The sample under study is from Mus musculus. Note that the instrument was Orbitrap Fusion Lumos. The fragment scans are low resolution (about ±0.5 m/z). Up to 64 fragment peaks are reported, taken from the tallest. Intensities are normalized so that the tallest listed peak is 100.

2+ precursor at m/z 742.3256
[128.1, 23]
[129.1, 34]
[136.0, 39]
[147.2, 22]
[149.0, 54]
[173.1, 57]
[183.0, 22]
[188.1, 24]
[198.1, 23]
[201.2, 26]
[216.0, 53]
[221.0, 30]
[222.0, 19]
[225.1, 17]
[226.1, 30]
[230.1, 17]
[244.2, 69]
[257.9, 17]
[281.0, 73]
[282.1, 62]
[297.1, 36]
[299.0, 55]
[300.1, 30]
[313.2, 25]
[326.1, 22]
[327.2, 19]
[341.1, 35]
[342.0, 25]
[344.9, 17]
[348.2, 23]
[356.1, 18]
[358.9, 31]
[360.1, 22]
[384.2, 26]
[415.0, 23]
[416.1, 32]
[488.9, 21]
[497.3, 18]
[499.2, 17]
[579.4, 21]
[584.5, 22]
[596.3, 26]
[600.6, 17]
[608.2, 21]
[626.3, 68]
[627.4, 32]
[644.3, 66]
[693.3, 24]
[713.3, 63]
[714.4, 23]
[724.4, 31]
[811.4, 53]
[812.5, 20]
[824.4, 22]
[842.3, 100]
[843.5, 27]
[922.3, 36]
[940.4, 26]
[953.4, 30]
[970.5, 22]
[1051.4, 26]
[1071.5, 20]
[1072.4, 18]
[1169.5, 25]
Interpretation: VTNTQESQNAS(+79.97)PK, confident, 99%
Chemical formula: C56H95N18O27P | Theoretical neutral mass: 1482.6352 Da | Share of listed intensity explained: 46% | Bonds covered: 9 of 12 | Protein's organism: Mus musculus | Observed mass: 1482.637 Da | Order not shown by the fragments: V1-T2, N9-S11
Ion assignments:
y8-H3PO4 842.3
y2 244.2
y6-H3PO4 626.3
y7-H3PO4 713.3
a2 173.1
y7 811.4
b3-H2O 297.1
y1-H2O 129.1
y6-H3PO4 13C 627.4
b4 416.1
y6 724.4
y2-H2O 226.1
y8-H3PO4 13C 843.5
y4-H3PO4 384.2
y5 596.3
b2 201.2
y8 940.4
y9-NH3 1051.4
y3-H3PO4 313.2
y10 1169.5
y7-H3PO4 13C 714.4
y1 147.2
b2-H2O 183.0
y9-H3PO4 970.5
y7 13C 812.5
y10-H3PO4 1071.5